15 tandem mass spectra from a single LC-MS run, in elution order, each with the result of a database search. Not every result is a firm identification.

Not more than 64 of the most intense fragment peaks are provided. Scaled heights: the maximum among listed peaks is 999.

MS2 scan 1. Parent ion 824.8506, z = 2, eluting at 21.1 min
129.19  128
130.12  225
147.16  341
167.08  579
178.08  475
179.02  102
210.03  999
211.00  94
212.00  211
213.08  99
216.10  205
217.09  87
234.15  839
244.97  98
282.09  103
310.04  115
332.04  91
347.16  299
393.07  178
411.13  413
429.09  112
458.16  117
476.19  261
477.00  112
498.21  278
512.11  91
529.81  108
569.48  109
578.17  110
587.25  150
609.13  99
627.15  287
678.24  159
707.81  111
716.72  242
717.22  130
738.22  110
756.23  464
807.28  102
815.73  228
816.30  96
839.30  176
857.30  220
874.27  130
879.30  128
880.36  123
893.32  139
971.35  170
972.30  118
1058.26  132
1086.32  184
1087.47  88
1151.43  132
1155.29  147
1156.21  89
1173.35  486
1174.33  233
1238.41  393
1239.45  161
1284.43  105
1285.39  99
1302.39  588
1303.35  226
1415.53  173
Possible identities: no peptide assigned

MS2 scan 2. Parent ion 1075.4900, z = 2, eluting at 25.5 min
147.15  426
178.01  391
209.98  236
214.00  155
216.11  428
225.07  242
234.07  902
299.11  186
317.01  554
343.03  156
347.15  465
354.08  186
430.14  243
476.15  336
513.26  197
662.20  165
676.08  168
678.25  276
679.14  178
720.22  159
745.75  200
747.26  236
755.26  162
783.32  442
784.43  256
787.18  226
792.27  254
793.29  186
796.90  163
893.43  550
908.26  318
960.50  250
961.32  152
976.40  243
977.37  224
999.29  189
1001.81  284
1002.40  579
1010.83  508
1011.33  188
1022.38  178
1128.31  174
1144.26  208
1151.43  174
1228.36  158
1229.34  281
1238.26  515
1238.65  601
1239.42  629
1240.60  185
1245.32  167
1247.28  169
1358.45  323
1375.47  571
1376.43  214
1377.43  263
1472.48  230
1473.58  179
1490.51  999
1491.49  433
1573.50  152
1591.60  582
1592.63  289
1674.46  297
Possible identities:
* KTSQ(+0.98)LTDHSEETNSDELSK, probability 85%
Backbone bonds with an ion: 15 of 18
Ion assignments:
y13: 1490.51
y2: 234.07
b11-H2O: 1239.42
y11: 1238.65
y14: 1591.60
b18 2+ or y18-H2O 2+: 1002.40
y12: 1375.47
b3: 317.01
y8: 893.43
y3: 347.15
y13 isotope: 1491.49
y1: 147.15
y4: 476.15
b12: 1358.45
b15: 1674.46
y14 isotope: 1592.63
y6: 678.25
y7: 792.27
a7: 747.26
b13: 1472.48
y12 isotope: 1376.43
y13 2+: 745.75
b9: 999.29
y18 2+: 1011.33
b3-H2O: 299.11
b11-H2O isotope: 1240.60
b13 isotope: 1473.58
y9: 1022.38
y10: 1151.43
b10: 1128.31
y14-H2O: 1573.50

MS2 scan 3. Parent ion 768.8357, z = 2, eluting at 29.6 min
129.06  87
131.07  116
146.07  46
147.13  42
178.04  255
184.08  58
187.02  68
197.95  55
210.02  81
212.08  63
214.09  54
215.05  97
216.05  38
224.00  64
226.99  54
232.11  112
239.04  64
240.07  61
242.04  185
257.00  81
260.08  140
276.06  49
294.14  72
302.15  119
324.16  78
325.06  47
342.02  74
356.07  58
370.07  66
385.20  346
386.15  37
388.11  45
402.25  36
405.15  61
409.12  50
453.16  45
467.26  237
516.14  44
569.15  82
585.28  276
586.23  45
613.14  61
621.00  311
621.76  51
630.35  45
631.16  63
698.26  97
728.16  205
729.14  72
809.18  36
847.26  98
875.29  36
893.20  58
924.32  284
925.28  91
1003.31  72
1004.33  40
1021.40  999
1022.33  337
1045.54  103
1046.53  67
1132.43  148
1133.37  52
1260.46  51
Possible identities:
* (+57.02)-TTQQPPEEC(+57.02)DFK, probability 75%
Ion assignments:
y8: 1021.40
y8 isotope: 1022.33
y7: 924.32
a5: 585.28
b2-H2O: 242.04
y9-NH3: 1132.43
b2: 260.08
a1: 131.07
a2: 232.11
y5: 698.26
y7 isotope: 925.28
y1-H2O: 129.06
y4: 569.15
y2: 294.14
y8-H2O: 1003.31
b3-H2O: 370.07
b5: 613.14
y9-NH3 isotope: 1133.37
y10-NH3: 1260.46
y3: 409.12
y2-H2O: 276.06
b3: 388.11
b4: 516.14
y6-H2O: 809.18

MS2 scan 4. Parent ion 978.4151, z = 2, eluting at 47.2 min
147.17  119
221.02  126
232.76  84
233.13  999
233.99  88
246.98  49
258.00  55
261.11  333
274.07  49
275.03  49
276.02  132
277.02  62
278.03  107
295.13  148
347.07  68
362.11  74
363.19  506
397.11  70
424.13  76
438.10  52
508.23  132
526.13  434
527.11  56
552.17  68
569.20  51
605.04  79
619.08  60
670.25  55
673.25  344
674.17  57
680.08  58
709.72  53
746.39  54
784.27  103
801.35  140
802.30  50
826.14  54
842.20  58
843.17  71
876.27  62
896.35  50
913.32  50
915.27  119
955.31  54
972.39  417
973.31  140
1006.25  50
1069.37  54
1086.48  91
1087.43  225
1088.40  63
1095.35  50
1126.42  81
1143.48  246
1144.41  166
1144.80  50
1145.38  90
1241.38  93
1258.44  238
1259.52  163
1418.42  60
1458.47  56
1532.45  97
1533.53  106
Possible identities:
* FIYGGC(+57.02)NGN(+0.98)GNQFYSEK, probability 60%
* FIYGGC(+57.02)N(+0.98)GNGNQFYSEK, probability 35%
Ion assignments for the first candidate:
a2: 233.13
y3: 363.19
y4: 526.13
y8: 972.39
y5: 673.25
b2: 261.11
y11: 1258.44
y9: 1087.43
y10: 1144.41
y11 isotope: 1259.52
y6: 801.35
y8 isotope: 973.31
y2: 276.02
y4-H2O: 508.23
y7: 915.27
y1: 147.17
y14 isotope: 1533.53
a7 or y6-NH3: 784.27
y14: 1532.45
y11-NH3: 1241.38
y10-H2O: 1126.42
b3: 424.13
y9 isotope: 1088.40
y12: 1418.42
b6-H2O: 680.08
y5 isotope: 674.17
y4 isotope: 527.11
y13-NH3: 1458.47
y2-H2O: 258.00
a6: 670.25
y8-NH3: 955.31
y9-H2O: 1069.37
y12 2+: 709.72
y6 isotope: 802.30

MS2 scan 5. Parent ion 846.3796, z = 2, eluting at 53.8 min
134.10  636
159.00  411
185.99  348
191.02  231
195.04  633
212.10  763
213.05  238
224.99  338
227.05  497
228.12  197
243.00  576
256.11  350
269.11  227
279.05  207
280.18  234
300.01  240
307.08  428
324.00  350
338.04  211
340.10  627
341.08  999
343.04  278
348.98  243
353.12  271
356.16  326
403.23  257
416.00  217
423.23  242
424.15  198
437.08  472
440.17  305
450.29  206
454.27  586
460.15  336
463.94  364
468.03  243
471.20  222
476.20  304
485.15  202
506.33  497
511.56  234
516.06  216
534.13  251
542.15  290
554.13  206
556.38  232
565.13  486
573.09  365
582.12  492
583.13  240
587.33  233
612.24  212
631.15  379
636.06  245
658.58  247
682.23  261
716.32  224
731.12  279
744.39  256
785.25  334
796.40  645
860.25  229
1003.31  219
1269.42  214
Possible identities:
* NPELQVDFGTGTGQGGD, probability 99%
Backbone bonds with an ion: 7 of 16
Ion assignments:
b3: 341.08
b2: 212.10
b7: 796.40
y1: 134.10
b2-NH3: 195.04
b4: 454.27
y6: 534.13
y2: 191.02

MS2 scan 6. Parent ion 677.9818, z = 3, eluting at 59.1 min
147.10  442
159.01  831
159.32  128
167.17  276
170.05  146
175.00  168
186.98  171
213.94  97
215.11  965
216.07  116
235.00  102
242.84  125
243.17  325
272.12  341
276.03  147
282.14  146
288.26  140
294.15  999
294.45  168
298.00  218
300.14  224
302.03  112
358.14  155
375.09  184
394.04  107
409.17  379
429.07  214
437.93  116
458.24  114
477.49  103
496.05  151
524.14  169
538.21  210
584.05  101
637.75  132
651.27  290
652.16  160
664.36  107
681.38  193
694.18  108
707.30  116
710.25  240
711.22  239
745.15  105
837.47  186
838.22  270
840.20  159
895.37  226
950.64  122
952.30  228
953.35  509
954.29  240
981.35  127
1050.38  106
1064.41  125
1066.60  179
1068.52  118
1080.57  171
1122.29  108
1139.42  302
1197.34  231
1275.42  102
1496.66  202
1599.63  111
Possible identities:
* IEWLESH(+57.02)QDADIEDFK, probability 75%
Ion assignments:
y2: 294.15
a2: 215.11
imm(W): 159.01
y1: 147.10
y3: 409.17
b4 2+: 272.12
b2: 243.17
y5: 651.27
y8 or b7: 952.30
y14 2+: 895.37
b3: 429.07
y4: 538.21
y11 2+: 681.38
y7: 837.47
b8 or y9: 1080.57
y5 isotope: 652.16
y10 2+: 637.75

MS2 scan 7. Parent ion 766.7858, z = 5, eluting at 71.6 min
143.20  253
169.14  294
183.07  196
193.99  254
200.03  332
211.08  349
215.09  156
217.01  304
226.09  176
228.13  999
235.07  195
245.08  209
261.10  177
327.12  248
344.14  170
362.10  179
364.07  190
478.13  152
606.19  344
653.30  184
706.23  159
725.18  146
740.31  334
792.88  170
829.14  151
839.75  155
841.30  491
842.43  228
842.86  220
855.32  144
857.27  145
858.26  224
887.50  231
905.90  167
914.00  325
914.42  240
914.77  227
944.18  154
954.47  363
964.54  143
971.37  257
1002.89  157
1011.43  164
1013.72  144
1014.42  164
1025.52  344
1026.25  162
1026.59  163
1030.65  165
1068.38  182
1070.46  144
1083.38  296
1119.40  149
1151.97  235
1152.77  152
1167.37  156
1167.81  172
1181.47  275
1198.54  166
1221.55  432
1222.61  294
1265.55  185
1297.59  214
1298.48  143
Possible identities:
* VQVDEDDFVHIQVFESLPHENKPVALTSYQTNK as its M+3 isotope, probability 90%
Backbone bonds with an ion: 13 of 32
Ion assignments:
b2: 228.13
y7: 841.30
y11: 1221.55
y8: 954.47
b2-NH3: 211.08
y9: 1025.52
y6: 740.31
a2: 200.03
y16 2+: 914.00
y11 isotope: 1222.61
b3: 327.12
y20 2+: 1151.97
y7 isotope: 842.43
b11: 1297.59
y22 2+: 1265.55
y5: 653.30
y3: 362.10
y2: 261.10
y30 3+: 1167.81
y3-H2O: 344.14
b11 isotope: 1298.48

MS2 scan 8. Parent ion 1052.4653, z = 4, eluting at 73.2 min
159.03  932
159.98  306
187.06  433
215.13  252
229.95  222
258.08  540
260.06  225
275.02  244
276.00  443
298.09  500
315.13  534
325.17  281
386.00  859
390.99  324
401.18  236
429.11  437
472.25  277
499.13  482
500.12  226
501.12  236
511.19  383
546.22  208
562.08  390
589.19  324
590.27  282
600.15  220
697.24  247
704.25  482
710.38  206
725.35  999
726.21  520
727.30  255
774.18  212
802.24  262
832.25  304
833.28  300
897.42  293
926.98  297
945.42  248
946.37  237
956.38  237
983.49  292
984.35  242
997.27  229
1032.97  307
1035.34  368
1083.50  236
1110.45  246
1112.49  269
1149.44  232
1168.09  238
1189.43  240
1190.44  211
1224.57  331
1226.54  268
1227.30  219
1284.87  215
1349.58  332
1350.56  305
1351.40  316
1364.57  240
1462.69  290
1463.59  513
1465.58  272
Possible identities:
* DVWKPVPC(+57.02)QIC(+57.02)VC(+57.02)DN(+0.98)GNVLC(+57.02)DDVIC(+57.02)DELKDC(+57.02)PNAK, probability 55%
* DVWKPVPC(+57.02)QIC(+57.02)VC(+57.02)DNGN(+0.98)VLC(+57.02)DDVIC(+57.02)DELKDC(+57.02)PNAK, probability 5%
Ion assignments for the first candidate:
b6: 725.35
imm(W): 159.03
y3-NH3: 315.13
b6 isotope: 726.21
y6: 704.25
y4: 429.11
a2: 187.06
b4-H2O: 511.19
y11: 1349.58
y5: 589.19
y17 2+: 1032.97
y11 isotope: 1350.56
y7: 832.25
y12: 1462.69
b12-NH3: 1465.58
b2 or y4 2+: 215.13
y8: 945.42
b9: 1110.45
y10: 1189.43
y20 2+: 1168.09
b3: 401.18
y10 isotope: 1190.44

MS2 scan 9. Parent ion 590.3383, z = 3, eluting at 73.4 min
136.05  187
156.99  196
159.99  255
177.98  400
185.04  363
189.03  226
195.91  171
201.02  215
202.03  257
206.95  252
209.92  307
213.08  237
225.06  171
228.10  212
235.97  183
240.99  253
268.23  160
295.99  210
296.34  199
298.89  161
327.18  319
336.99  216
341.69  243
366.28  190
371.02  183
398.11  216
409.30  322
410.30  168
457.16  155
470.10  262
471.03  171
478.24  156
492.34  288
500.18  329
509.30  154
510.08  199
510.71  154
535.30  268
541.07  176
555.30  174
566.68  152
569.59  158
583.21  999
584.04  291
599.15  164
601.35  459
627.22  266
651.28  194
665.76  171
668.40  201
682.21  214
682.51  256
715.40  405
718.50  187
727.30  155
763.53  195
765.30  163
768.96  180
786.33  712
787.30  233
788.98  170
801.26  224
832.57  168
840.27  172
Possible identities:
* (+43.01)-MPVVLVTSLANGNLGIK, probability 35%
Ion assignments:
b5: 583.21
y8: 786.33
y6: 601.35
y7: 715.40
b5 isotope: 584.04
b9 2+: 492.34
b4: 470.10
y8 isotope: 787.30
b6: 682.21
b3: 371.02

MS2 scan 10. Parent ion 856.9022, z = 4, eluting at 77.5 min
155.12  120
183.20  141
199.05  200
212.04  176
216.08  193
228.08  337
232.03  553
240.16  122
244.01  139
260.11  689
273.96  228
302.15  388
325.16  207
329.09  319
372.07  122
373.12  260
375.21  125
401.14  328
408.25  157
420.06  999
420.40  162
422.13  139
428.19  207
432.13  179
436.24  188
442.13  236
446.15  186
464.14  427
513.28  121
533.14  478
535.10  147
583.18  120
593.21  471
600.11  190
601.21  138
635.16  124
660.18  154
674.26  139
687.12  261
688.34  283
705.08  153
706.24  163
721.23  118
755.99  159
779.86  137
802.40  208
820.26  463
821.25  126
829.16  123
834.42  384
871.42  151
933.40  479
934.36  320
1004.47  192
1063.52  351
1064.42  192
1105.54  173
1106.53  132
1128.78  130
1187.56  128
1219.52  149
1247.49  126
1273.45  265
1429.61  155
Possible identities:
* C(+57.02)VC(+57.02)LPGFVPSDKPNYC(+57.02)TPLNTALNLEKDSD, probability 90%
Backbone bonds with an ion: 12 of 29
Ion assignments:
b3: 420.06
b2: 260.11
a2: 232.03
y8 or b8: 933.40
b4: 533.14
y5: 593.21
y7: 820.26
y4: 464.14
b7: 834.42
y6-H2O: 688.34
b6: 687.12
y7-H2O: 802.40
y9: 1004.47
y4-H2O: 446.15
y10: 1105.54
y6: 706.24
y13 or a13: 1429.61
y11: 1219.52
y10 isotope: 1106.53
y7 isotope: 821.25

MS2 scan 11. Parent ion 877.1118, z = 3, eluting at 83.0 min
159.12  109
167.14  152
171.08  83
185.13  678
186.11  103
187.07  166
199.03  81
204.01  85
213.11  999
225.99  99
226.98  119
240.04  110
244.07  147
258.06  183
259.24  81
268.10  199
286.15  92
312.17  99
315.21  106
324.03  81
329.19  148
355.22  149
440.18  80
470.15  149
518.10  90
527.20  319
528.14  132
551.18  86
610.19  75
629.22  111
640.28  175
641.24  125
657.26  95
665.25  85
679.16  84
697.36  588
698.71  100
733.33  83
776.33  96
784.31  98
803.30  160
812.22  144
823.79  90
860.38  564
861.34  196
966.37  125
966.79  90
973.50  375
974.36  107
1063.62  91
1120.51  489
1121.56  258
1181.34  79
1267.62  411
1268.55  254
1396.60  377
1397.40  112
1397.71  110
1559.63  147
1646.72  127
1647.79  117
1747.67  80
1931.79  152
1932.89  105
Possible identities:
* VLVSGLEPSTSYEFFLYGLH(+57.02)EGK, probability 65%
Ion assignments:
b2: 213.11
a2: 185.13
y6: 697.36
y7: 860.38
y9: 1120.51
y10: 1267.62
y11: 1396.60
y8: 973.50
y4: 527.20
y9 isotope: 1121.56
y10 isotope: 1268.55
y7 isotope: 861.34
y5: 640.28
y2-NH3: 187.07
y16: 1931.79
y3 2+: 167.14
y12: 1559.63
y4 isotope: 528.14
y13: 1646.72
y16 2+: 966.37
y13 isotope: 1647.79
y8 isotope: 974.36
y3-H2O: 315.21
y11 2+: 698.71
b3: 312.17
y13 2+: 823.79
y2: 204.01
y14: 1747.67

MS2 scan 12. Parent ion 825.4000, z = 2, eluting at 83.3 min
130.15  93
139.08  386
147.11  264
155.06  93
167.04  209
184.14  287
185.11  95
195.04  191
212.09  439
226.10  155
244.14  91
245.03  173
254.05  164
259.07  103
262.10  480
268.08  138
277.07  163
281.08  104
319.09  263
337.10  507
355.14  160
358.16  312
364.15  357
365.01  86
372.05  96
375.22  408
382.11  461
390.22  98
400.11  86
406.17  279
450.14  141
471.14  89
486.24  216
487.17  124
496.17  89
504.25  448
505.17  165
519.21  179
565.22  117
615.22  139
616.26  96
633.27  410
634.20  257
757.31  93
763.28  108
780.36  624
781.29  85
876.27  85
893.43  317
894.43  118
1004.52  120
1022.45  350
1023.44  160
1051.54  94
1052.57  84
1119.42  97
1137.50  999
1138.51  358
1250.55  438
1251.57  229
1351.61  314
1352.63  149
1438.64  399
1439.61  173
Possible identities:
* (+57.02)-GPSTLDELFEELDK, probability 40%
Ion assignments:
y9: 1137.50
y6: 780.36
y2: 262.10
b4-H2O: 382.11
y4: 504.25
b2: 212.09
y10: 1250.55
y5: 633.27
y3: 375.22
y12: 1438.64
y9 isotope: 1138.51
y8: 1022.45
y7: 893.43
y11: 1351.61
y3-NH3: 358.16
a2: 184.14
y1: 147.11
y10 isotope: 1251.57
y4-H2O: 486.24
b2-NH3: 195.04
y2-NH3: 245.03
y12 isotope: 1439.61
y4 isotope: 505.17
y8 isotope: 1023.44
y11 isotope: 1352.63
y5-H2O: 615.22
y7 isotope: 894.43
y6-NH3: 763.28
b3-H2O: 281.08
b7: 757.31
y2-H2O: 244.14
b5-NH3: 496.17
b4: 400.11
y6 isotope: 781.29

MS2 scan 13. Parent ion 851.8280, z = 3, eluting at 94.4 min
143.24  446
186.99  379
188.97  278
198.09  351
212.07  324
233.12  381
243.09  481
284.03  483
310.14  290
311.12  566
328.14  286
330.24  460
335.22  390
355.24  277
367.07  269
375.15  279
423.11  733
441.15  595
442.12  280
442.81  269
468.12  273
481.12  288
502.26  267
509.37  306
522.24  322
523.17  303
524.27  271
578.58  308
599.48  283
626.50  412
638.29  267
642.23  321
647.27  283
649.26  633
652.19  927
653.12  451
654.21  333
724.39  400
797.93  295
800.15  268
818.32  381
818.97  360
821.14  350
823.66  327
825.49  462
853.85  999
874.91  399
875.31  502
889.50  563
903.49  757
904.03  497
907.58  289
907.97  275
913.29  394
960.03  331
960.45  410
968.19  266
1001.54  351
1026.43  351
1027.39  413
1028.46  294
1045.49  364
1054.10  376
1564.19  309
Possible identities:
* (+57.02)-LPLQSVKMLVVRGDIVLTSVDTL, probability 30%
Ion assignments:
b15 2+: 853.85
b16 2+: 903.49
a1: 143.24
y2: 233.12
b19 2+: 1054.10
b17 2+: 960.03
b7: 823.66
b4: 509.37
b14 2+: 797.93

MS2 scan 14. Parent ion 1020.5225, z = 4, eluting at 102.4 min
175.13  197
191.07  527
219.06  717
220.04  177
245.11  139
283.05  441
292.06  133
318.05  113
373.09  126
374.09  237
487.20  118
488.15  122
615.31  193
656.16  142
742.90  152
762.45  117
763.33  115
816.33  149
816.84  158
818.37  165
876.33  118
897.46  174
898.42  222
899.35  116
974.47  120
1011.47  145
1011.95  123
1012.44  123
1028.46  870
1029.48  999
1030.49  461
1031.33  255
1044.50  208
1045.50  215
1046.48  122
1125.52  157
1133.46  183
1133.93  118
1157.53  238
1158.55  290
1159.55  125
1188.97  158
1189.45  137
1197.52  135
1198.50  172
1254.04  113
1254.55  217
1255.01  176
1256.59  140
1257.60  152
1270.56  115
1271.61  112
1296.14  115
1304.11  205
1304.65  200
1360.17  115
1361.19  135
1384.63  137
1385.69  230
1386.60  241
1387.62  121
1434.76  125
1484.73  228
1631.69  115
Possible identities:
* AFVPGQPFELQFLVLENEYQVFVNNKPIC(+57.02)QFAHR, probability 90%
Backbone bonds with an ion: 9 of 33
Ion assignments:
y8: 1028.46
b2: 219.06
a2: 191.07
y1: 175.13
y6: 818.37
a8 or y13 2+: 816.33
y8-NH3 or y16 2+: 1011.47
y11: 1384.63
y22 2+: 1360.17
y10: 1270.56
b28 2+: 1631.69
b3: 318.05
y20 2+: 1254.04
y10 isotope: 1271.61

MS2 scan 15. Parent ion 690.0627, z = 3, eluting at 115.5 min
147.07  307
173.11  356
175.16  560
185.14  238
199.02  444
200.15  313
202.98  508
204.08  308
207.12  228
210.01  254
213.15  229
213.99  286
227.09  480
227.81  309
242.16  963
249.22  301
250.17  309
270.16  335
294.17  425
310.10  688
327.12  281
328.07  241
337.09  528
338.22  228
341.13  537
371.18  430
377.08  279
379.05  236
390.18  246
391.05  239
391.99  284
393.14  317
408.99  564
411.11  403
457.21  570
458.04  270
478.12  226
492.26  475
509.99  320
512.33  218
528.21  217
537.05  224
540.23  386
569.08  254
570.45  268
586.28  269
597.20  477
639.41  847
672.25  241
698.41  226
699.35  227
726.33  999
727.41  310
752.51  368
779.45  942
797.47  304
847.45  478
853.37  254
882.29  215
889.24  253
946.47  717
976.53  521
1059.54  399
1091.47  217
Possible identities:
* (+57.02)-VLTPETVLVLVNYIYFK, probability 70%
Ion assignments:
a2: 242.16
b7-H2O: 779.45
y7: 946.47
y3: 457.21
y6: 847.45
b5: 597.20
b3: 371.18
y2: 294.17
y8: 1059.54
b2: 270.16
y1: 147.07
b7 or b14-H2O 2+: 797.47
b6: 698.41

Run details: The protease used was trypsin. Fragmentation was carried out by HCD. Fragment masses are of low resolution, good to about 0.5 m/z.